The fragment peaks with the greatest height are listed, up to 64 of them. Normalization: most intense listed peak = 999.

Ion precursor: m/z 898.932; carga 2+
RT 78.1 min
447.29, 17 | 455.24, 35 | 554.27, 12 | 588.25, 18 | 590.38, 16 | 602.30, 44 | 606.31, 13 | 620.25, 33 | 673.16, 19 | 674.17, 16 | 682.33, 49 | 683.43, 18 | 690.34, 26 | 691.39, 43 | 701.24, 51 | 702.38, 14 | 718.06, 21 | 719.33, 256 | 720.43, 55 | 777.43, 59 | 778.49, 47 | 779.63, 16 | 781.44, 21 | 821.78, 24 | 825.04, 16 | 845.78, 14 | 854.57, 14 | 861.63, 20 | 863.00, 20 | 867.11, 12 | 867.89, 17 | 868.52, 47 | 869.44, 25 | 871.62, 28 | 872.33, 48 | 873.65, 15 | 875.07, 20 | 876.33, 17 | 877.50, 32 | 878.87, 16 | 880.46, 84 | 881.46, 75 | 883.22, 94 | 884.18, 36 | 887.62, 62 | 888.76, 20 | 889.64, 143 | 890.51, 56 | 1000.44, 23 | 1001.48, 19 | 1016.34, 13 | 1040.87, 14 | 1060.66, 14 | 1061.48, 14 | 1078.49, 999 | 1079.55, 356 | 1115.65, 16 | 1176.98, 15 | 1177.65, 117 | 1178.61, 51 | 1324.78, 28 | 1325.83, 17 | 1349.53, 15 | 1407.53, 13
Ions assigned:
mz,ion
455.24,b4-H2O
602.30,b5-H2O
620.25,b5
682.33,y5
683.43,y5 13C
691.39,a6
701.24,b6-H2O
702.38,b6-H2O 13C
719.33,b6
781.44,y6
868.52,y7
869.44,y7 13C
889.64,p-H2O++
1078.49,y9
1079.55,y9 13C
1177.65,y10
1178.61,y10 13C
1324.78,y11
1325.83,y11 13C
Putative peptide: EDLDFVPLSVEYNEK
Conf.: 99%
Modified residues: none; Theoretical neutral mass: 1795.8516 Da; Cleavages seen: 6 of 14; Order taken from the database: E1-D4, P7-L8, E11-K15

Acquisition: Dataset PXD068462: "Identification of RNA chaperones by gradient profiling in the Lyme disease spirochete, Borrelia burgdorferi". Sample source (organism): Borreliella burgdorferi. Conditions of this sample: run type: fraction series; strain: B31-5A4; material: cell lysate; medium: BSK-II medium; extract: glycerol gradient 10-40% fraction; fraction: fraction 7. Enzyme used for proteolysis: trypsin. The instrument was LTQ Orbitrap Velos, and the fragmentation method was CID. Low-resolution MS/MS; allow 0.5 m/z on fragment masses.